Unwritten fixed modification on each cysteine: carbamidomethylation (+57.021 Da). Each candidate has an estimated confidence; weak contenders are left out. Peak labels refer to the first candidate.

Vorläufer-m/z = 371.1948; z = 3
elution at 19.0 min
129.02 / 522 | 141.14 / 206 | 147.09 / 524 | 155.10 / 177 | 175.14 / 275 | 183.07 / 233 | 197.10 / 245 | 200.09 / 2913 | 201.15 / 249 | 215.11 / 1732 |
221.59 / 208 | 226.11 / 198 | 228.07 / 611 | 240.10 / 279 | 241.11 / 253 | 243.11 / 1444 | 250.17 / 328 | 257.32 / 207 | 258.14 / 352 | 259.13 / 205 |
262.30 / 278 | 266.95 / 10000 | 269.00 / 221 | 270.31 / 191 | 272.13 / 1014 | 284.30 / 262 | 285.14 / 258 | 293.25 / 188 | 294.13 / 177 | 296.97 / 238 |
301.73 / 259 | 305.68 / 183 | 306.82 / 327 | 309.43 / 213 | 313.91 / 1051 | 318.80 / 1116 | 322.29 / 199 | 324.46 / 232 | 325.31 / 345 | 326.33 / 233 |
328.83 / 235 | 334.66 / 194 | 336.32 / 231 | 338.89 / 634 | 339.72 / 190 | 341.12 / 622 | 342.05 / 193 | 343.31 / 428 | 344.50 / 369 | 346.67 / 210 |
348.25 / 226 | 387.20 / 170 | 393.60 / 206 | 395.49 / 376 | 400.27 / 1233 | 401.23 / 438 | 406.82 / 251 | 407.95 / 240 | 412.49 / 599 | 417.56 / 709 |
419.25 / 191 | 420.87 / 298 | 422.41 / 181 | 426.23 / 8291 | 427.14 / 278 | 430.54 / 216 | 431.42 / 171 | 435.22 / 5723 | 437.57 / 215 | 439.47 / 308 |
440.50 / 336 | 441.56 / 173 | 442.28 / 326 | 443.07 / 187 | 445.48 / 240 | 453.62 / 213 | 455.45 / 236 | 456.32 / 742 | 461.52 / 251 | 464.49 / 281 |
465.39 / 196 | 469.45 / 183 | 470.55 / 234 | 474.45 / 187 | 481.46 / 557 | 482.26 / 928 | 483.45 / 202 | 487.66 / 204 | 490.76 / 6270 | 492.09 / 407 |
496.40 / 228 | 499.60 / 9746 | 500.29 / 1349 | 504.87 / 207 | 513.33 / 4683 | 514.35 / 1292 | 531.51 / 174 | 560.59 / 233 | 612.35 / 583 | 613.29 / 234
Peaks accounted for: 147.09 -> y1; 215.11 -> a2; 243.11 -> b2; 426.23 -> y7-H2O++; 435.22 -> y7++; 482.26 -> b4-H2O or y4-NH3; 490.76 -> y8-H2O++; 499.60 -> y8++; 500.29 -> b4; 612.35 -> y5
First choice: LEEQISQHK
Posterior probability: 95%
PTMs: none
Chemical formula: C47H78N14O17
Theoretical neutral mass: 1110.5669 Da
Precursor mass error: -3.9 ppm
Cleavages seen: 4 of 8
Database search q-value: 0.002
Protein: Dystonin (Dst, Q91ZU6)
Position in protein: 5468-5476

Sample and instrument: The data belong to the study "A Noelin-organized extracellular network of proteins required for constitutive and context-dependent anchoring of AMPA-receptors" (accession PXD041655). Species in the dataset: Mus musculus and Rattus norvegicus. Conditions of this sample: method: Orbitrap Elite, nanoLC-MS/MS, CID top-10, positive; genotype: wild type; treatment: affinity purification with anti-GluA1-4 antibody mix. Peptides were produced with trypsin as the protease. Fragmentation = CID. Fragment tolerance: 0.5 m/z.